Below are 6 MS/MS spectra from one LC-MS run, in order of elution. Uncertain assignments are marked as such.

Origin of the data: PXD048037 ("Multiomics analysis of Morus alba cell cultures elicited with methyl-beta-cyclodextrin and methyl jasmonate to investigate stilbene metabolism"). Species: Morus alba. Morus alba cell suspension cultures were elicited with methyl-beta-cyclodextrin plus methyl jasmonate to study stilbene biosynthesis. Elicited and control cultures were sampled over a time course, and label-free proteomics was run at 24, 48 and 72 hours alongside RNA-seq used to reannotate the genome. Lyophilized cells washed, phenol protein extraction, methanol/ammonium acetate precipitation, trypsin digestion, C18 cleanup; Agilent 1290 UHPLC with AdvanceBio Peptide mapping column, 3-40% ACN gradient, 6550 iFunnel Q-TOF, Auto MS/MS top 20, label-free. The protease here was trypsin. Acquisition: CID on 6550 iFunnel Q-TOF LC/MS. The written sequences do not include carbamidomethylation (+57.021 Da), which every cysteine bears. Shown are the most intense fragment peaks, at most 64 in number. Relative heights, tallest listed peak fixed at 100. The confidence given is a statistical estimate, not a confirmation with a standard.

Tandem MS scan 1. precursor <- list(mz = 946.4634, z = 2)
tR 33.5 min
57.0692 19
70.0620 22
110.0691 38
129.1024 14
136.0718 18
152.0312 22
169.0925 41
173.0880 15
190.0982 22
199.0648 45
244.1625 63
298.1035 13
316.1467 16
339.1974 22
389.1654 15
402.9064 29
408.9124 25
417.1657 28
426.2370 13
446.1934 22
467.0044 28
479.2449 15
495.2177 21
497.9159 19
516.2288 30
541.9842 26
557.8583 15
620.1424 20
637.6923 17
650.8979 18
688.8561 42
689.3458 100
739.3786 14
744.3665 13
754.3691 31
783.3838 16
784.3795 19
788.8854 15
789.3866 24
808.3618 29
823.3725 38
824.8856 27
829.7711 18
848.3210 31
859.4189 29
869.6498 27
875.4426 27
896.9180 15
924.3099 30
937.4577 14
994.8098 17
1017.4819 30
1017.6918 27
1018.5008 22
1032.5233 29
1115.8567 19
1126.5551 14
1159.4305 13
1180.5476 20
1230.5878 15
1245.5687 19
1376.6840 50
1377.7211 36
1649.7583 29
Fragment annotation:
244.1625,y2
875.4426,y7
1180.5476,y10
1376.6840,y12
688.8561,y12^2
788.8854,y14^2
896.9180,y16^2
316.1467,b3
516.2288,b5
783.3838,b8
1017.4819,b10
824.8856,b15^2
129.1024,y1-H2O
744.3665,y13-H2O^2
937.4577,prec-H2O^2
339.1974,int PVAA
495.2177,int HVEE
70.0620,immonium P
110.0691,immonium H
136.0718,immonium Y
789.3866,y14^2+i
Top candidate: VSEAQ[Deamidated]PVAAYHHVEEPK
P(correct): 0.45
Also possible: other, probability 0.55

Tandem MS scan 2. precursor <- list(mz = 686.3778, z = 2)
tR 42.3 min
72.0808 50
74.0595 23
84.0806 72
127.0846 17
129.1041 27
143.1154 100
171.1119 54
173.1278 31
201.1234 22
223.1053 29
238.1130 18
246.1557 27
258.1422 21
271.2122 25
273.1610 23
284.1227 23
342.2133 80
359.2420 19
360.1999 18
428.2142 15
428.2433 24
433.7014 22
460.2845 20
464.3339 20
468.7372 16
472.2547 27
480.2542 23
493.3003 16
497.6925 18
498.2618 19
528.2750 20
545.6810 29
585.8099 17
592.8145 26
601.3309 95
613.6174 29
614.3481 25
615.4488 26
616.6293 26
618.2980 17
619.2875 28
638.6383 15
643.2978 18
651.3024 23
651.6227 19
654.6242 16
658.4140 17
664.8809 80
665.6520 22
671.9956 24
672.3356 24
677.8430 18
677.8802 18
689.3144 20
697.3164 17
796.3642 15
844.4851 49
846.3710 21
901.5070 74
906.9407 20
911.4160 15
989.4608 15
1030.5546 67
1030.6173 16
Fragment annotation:
246.1557,y2
359.2420,y3
460.2845,y4
658.4140,y6
844.4851,y8
901.5070,y9
1030.5546,y10
601.3309,y11^2
171.1119,b2
342.2133,b3
528.2750,b5
592.8145,y11-NH3^2
697.3164,b7-NH3
498.2618,b10-H2O^2
143.1154,a2
173.1278,int VT-CO
201.1234,int VT
72.0808,immonium V
74.0595,immonium T
Top candidate: AVK[Carbamyl]EGGEVVTIAR
P(correct): 0.90
Also possible: none in contention
Elemental formula: C58H102N18O20 | Monoisotopic mass: 1370.7518 Da | Intensity explained: 43% | Cleavages seen: 8 of 12

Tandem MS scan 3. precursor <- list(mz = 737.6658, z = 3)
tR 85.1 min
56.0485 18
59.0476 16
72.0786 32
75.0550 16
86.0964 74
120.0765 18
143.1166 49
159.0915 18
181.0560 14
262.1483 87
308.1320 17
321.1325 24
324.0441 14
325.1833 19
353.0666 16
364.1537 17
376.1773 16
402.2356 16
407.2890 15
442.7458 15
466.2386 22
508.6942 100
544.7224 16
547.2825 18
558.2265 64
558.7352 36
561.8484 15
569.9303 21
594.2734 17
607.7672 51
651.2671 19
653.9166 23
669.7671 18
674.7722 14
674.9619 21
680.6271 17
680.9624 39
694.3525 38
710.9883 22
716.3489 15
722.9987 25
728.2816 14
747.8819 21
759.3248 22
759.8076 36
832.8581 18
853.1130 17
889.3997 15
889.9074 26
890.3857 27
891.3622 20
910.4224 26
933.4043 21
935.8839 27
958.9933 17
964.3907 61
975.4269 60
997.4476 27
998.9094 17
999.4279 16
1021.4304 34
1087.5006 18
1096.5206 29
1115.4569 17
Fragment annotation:
262.1483,y2
547.2825,y5
694.3525,y6
910.4224,y8
997.4476,y9
1096.5206,y10
935.8839,y16^2
964.3907,y17^2
680.9624,y18^3
1115.4569,b10
716.3489,b7-H2O
143.1166,a2
72.0786,immonium V
86.0964,immonium L/I
Top candidate: GILGYTEEDVVSTDFIGDSR plus a calcium ion in place of two protons (+37.947 Da), site not determined
P(correct): 0.40
Also possible: other, probability 0.60

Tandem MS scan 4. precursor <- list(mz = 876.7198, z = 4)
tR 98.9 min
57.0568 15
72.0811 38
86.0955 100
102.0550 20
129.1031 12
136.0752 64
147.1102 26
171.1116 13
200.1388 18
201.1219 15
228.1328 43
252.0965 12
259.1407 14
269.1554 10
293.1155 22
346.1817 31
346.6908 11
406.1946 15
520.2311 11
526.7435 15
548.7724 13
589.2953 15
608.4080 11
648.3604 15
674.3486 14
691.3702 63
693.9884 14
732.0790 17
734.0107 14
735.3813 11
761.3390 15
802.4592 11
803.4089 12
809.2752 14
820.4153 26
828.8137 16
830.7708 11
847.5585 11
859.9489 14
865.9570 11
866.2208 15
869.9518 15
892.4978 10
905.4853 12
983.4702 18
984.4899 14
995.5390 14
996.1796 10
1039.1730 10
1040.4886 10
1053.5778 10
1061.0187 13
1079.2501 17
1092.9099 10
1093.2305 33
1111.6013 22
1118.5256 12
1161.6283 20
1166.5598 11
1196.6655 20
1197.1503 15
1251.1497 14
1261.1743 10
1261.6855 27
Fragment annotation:
147.1102,y1
691.3702,y5
820.4153,y6
983.4702,y7
803.4089,y13^2
1061.0187,y18^2
995.5390,y26^3
1092.9099,y28^3
228.1328,b2
520.2311,b4
892.4978,b16^2
1111.6013,b20^2
1196.6655,b22^2
1261.1743,b23^2
129.1031,y1-H2O
406.1946,y3-NH3
674.3486,y5-NH3
1053.5778,b19-NH3^2
200.1388,a2
171.1116,int LG
201.1219,int TV
72.0811,immonium V
86.0955,immonium L/I
102.0550,immonium E
136.0752,immonium Y
1261.6855,b23^2+i
Top candidate: LNYELTVKPVILGLETDHSVVAEYEPK[Carbamyl]FEK
P(correct): 0.35
Also possible: other, probability 0.65

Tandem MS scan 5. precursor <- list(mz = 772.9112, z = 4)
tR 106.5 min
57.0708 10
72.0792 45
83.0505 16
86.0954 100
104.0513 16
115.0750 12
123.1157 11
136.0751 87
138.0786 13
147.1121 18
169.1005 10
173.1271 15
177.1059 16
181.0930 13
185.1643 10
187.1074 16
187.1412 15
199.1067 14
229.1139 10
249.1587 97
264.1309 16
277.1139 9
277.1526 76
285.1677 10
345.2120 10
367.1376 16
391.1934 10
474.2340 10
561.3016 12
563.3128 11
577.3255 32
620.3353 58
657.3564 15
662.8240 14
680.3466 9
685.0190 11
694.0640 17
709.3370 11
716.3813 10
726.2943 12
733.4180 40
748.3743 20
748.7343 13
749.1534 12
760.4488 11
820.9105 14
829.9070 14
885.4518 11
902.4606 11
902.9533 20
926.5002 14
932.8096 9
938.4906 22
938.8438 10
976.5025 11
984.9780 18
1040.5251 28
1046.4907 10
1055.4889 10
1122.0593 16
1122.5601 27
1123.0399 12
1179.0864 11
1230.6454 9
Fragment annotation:
147.1121,y1
563.3128,y5
620.3353,y6
733.4180,y7
277.1526,b2
391.1934,b4
820.9105,b15^2
976.5025,b18^2
1040.5251,b19^2
1122.0593,b20^2
748.3743,b20^3
249.1587,a2
199.1067,int PT
86.0954,immonium L/I
136.0751,immonium Y
1122.5601,b20^2+i
Top candidate: YLGGDSFTLADLHHLPTIQYLLGSSAK[Carbamyl]K
P(correct): 0.35
Also possible: other, probability 0.65

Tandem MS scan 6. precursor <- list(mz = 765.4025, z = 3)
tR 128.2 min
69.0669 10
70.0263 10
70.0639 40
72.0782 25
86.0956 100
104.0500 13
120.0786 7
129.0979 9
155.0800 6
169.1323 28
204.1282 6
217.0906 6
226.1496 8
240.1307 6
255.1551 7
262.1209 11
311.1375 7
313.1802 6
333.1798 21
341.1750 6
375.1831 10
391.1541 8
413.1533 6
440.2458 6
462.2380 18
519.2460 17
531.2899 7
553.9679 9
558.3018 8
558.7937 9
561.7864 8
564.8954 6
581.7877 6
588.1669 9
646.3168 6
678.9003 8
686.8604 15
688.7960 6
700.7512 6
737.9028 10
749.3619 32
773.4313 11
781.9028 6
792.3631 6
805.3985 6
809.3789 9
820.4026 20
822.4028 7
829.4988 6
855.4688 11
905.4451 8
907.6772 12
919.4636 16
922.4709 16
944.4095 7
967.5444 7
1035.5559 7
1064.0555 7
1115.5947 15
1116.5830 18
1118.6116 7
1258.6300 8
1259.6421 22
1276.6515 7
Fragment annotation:
333.1798,y3
519.2460,y4
749.3619,y6
375.1831,y6^2
820.4026,y7
919.4636,y8
1115.5947,y10
558.3018,y10^2
1259.6421,y12
686.8604,y13^2
262.1209,b2
531.2899,b5
646.3168,b6
809.3789,b7
922.4709,b8
1035.5559,b9
1276.6515,b12
792.3631,b7-NH3
905.4451,b8-NH3
1258.6300,b12-H2O
155.0800,int GP
70.0639,immonium P
72.0782,immonium V
86.0956,immonium L/I
104.0500,immonium M
120.0786,immonium F
Top candidate: FNGLVDYIISGPVVAMVWEGK
P(correct): 0.99
Also possible: none in contention
Elemental formula: C108H164N24O29S | Monoisotopic mass: 2293.1817 Da | Intensity explained: 58% | Cleavages seen: 13 of 20